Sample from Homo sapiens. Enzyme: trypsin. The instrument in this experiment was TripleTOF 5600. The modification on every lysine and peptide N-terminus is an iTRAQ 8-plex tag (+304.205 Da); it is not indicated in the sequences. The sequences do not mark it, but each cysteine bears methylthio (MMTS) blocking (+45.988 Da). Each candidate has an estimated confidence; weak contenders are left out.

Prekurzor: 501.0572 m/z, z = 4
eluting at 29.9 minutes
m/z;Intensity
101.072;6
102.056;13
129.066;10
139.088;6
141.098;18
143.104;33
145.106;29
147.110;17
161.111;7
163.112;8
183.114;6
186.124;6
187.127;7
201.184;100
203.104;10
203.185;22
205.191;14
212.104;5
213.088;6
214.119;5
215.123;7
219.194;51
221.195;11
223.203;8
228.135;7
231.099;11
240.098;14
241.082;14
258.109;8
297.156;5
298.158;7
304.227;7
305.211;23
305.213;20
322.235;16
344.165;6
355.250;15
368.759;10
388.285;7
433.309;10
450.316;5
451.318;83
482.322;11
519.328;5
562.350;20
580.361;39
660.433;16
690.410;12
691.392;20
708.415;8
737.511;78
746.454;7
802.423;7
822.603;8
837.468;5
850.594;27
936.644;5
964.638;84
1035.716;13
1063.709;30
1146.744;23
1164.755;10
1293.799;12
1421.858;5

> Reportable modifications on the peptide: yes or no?
No, nothing to report.

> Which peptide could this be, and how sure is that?
KLNVTEQEK
Confidence in the match: 99%

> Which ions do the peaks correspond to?
101.07 imm. Q
102.06 imm. E
186.12 int(NV-CO)
203.10 int(TE-CO)
213.09 int(TE-H2O)
214.12 int(NV)
228.14 int(LN)
231.10 int(TE)
240.10 int(EQ-H2O)
258.11 int(EQ)
305.21 cleaved tag
433.31 y1-H2O
451.32 y1
562.35 y2-H2O
580.36 y2
690.41 y3-H2O
691.39 y3-NH3
708.42 y3
737.51 b1
822.60 a2
837.47 y4
850.59 b2
936.64 a3
964.64 b3
1035.72 a4
1063.71 b4
1146.74 b5-H2O
1164.76 b5
1293.80 b6
1421.86 b7